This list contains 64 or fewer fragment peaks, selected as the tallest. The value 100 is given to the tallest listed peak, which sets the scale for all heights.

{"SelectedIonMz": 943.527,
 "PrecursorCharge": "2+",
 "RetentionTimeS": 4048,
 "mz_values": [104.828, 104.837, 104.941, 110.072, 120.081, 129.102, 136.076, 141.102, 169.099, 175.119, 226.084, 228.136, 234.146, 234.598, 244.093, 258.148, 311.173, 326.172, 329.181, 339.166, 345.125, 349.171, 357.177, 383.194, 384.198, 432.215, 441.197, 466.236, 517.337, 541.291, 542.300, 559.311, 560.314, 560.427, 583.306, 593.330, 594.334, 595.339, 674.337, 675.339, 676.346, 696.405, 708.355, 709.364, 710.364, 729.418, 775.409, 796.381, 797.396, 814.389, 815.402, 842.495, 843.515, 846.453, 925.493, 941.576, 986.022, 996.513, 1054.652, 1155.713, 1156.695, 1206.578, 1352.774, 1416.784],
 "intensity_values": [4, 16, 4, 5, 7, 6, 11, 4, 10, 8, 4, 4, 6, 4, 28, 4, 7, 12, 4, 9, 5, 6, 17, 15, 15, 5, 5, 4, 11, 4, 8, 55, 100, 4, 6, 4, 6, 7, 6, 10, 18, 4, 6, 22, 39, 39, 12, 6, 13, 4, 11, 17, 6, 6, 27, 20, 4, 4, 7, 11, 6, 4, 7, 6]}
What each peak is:
mz,ion
729.418,y7
244.093,b2
941.576,y9
842.495,y8
357.177,b3
383.194,internal-LPDG
326.172,internal-LPD
1155.713,y11
517.337,y5
339.166,b3-H2O
1054.652,y10
1416.784,y13
129.102,y1-H2O
226.084,b2-H2O
814.389,b7-H2O
329.181,a3
Hits:
- ENIINM(ox)TIVLPDGTIVK, 99%
Elemental formula: C83H144N20O27S
Cleavages seen: 9 of 16
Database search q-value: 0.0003
Source protein: D-lactate dehydrogenase [cytochrome] 1, mitochondrial (DLD1, P32891)
Taxon: Saccharomyces cerevisiae
Measured neutral mass: 1885.039 Da

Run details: The biological source of the sample is Saccharomyces cerevisiae. Conditions of this sample: material: mitochondria; genotype: wild type; method: Orbitrap Exploris 480, DDA positive mode. Digestion protease: trypsin. For these spectra the fragmentation method was HCD.